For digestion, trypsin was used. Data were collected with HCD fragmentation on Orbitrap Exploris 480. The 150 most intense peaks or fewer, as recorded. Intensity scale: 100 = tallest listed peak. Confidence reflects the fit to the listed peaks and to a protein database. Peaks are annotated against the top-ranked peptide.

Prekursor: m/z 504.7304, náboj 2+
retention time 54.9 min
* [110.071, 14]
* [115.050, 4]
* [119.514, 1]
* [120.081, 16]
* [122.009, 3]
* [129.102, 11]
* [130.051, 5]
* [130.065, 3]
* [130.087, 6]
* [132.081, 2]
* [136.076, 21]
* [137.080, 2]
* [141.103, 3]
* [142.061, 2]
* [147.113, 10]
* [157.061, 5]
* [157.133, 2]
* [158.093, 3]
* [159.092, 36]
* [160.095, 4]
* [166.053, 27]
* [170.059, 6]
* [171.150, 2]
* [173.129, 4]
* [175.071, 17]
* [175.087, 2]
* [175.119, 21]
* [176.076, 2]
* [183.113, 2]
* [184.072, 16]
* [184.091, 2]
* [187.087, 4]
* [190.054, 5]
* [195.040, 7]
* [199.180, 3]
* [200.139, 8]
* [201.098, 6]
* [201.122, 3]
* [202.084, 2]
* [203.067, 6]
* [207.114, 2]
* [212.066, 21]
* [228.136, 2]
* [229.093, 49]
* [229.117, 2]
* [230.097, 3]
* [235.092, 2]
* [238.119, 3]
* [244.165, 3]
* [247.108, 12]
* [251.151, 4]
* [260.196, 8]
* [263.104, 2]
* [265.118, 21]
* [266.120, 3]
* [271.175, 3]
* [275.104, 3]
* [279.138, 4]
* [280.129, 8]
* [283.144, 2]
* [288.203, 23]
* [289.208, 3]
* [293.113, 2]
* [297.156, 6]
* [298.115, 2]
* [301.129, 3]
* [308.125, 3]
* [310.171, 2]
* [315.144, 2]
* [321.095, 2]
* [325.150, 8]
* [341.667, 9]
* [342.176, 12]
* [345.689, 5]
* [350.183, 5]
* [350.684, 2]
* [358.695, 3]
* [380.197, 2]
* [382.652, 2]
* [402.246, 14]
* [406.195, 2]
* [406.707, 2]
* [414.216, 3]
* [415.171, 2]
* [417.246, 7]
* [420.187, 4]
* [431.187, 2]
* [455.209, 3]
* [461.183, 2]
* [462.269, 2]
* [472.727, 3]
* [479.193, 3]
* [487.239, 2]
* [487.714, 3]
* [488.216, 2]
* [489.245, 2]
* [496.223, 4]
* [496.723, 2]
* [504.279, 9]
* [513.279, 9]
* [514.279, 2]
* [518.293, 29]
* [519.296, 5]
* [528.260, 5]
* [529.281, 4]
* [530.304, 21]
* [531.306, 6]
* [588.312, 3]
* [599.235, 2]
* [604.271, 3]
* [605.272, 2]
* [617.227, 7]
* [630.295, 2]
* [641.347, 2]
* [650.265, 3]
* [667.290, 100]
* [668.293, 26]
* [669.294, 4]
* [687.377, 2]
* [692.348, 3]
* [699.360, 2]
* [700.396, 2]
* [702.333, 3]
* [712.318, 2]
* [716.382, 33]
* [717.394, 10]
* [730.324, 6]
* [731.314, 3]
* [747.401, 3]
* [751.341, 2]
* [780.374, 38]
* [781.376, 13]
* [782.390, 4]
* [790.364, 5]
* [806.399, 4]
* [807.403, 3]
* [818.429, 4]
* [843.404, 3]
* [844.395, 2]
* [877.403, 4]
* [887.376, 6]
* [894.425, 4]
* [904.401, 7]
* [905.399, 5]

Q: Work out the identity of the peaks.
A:
* 175.12 = y1
* 288.20 = y2
* 417.25 = y3
* 518.29 = y4
* 667.29 = y5
* 780.37 = y6
* 894.43 = y7
* 229.09 = b2
* 342.18 = b3
* 158.09 = y1-NH3
* 271.18 = y2-NH3
* 650.27 = y5-NH3
* 212.07 = b2-NH3
* 325.15 = b3-NH3
* 201.10 = a2
* 496.22 = p-NH3²⁺
* 230.10 = b2+i
* 289.21 = y2+i
* 496.72 = p-NH3²⁺+i
* 519.30 = y4+i
* 668.29 = y5+i
* 669.29 = y5+2i
* 781.38 = y6+i

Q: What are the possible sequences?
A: NNIC[Methylthio]TEIR
ID confidence: 90%
Close rivals: none found

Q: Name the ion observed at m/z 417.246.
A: Peak m/z 417.246 -> y3: the last 3 residues (EIR), charge 1+.

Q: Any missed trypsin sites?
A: Zero.

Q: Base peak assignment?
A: Identity of m/z 667.290: y5 - the last 5 residues (CTEIR), charge 1+.